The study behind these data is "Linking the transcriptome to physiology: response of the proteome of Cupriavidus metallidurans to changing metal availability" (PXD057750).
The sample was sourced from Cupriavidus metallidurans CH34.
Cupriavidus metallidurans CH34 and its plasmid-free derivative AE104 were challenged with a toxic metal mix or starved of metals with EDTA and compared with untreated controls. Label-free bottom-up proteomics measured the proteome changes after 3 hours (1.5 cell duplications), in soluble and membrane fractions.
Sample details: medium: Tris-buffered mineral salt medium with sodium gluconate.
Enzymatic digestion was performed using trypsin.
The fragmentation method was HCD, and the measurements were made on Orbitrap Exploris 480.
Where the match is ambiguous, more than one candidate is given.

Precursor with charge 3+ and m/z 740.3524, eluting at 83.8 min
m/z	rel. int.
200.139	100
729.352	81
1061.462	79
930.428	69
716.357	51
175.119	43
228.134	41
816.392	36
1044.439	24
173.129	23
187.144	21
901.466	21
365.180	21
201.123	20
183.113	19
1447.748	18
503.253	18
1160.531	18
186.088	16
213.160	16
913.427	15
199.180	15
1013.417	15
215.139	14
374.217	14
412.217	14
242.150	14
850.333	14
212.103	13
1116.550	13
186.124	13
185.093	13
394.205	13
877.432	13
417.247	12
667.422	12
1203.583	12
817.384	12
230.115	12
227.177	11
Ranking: {"NITTIEGGC(+57.02)LVMNSPEEAQR": "90%"}
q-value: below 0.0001
Protein: PLP-dependent aminotransferase, UDP-4-amino-4-deoxy-L-arabinose--oxoglutarate aminotransferase (arnB, Q1LEH5)
Precursor neutral mass: 2218.035 Da
Order not shown by the fragments: N1-I2, T3-L10, P15-E16, A18-Q19
Labelled peaks: 175.119 = y1; 374.217 = y3; 503.253 = y4; 729.352 = y6; 365.180 = y6^2; 816.392 = y7; 930.428 = y8; 1061.462 = y9; 1160.531 = y10; 228.134 = b2; 1044.439 = y9-NH3; 412.217 = b4-H2O; 200.139 = a2; 185.093 = internal-SP; 187.144 = internal-IT-CO; 213.160 = internal-LV; 215.139 = internal-IT